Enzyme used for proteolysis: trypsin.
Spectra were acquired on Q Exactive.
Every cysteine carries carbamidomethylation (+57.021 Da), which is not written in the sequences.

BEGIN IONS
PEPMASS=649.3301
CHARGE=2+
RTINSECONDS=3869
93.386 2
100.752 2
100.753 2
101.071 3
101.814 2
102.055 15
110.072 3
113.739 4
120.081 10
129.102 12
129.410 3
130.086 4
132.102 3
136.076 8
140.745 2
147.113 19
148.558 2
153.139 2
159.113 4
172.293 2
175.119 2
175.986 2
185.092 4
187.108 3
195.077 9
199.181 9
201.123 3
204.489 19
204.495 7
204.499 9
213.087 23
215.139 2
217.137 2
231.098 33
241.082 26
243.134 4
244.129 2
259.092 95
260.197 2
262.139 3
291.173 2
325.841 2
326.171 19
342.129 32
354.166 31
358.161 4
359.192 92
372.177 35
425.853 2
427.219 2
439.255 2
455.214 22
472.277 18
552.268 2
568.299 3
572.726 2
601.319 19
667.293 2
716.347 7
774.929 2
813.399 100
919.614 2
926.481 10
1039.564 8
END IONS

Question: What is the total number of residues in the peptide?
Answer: Peptide length = 11 residues.

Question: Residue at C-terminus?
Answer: K (lysine).

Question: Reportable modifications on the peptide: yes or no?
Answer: No modifications to list.

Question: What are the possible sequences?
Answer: EELLPDELPDK
Probability correct: 99%

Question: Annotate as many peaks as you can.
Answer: 102.06 -> a1+, 129.10 -> y1-H2O+, 130.09 -> y1-NH3+, 147.11 -> y1+, 185.09 -> int(PD-CO), 213.09 -> int(PD), 215.14 -> int(EL-CO), 231.10 -> a2+, 241.08 -> b2-H2O+, 243.13 -> int(EL), 244.13 -> y2-H2O+, 259.09 -> b2+, 262.14 -> y2+, 326.17 -> int(LPD), 342.13 -> int(PDE), 354.17 -> b3-H2O+, 358.16 -> int(DEL), 359.19 -> y3+, 372.18 -> b3+, 439.26 -> int(LLPD), 455.21 -> int(LPDE), 472.28 -> y4+, 552.27 -> int(PDELP), 601.32 -> y5+, 667.29 -> int(PDELPD), 716.35 -> y6+, 813.40 -> y7+, 926.48 -> y8+, 1039.56 -> y9+

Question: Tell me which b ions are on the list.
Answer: b2 and b3.

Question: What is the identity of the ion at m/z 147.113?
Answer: The identity of the m/z 147.113 peak is y1+: the last residue (K), charge 1+.

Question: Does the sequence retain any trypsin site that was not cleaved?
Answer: Count: 0.